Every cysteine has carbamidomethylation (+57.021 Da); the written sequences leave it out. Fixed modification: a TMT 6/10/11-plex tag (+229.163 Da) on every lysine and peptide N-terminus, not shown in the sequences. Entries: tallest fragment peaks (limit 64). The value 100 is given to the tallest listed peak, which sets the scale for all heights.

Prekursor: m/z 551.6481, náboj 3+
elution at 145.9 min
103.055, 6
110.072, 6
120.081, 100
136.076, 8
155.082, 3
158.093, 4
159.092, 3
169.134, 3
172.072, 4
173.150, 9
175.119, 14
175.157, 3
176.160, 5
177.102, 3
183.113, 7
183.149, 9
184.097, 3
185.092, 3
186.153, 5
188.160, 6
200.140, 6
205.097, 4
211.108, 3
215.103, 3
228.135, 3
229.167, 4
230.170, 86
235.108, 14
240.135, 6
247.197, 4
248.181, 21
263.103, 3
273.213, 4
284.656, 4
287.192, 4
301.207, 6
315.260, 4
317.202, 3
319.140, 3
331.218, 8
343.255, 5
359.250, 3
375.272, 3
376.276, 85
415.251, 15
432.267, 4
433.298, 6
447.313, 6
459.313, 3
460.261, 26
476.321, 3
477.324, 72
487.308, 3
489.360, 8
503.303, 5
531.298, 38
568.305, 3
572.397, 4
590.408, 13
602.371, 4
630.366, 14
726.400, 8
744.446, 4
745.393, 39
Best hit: TEAVDFGNLTK
ID confidence: 99%
PTMs: only the fixed ones | Formula: C68[13C]8H123N15[15N]2O23 | Calculated mass: 1651.9187 Da | Matched intensity: 72% | Bonds covered: 8 of 10 | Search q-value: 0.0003 | Precursor neutral mass: 1651.922 Da
Peak identities:
imm. F	120.081
cleaved tag	230.170
y1	376.276
y2	477.324
b5	745.393
b3	531.298
b2	460.261
b4	630.366
internal DF-CO	235.108
y3	590.408
b1	331.218
internal NL-CO	200.140
a3	503.303
internal GN	172.072
a4	602.371
internal FG	205.097
y3-H2O	572.397
y3-NH3++	287.192
y5-NH3	744.446
a2	432.267
y1-NH3	359.250
y2-H2O	459.313
internal VD	215.103
internal FG-CO	177.102
internal DF	263.103
internal FGN	319.140
internal NL	228.135

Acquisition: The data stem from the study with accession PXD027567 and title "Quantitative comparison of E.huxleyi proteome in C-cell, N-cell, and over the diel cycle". Biological source: Emiliania huxleyi. The protease here was trypsin. Instrument: Q Exactive HF; fragmentation: HCD.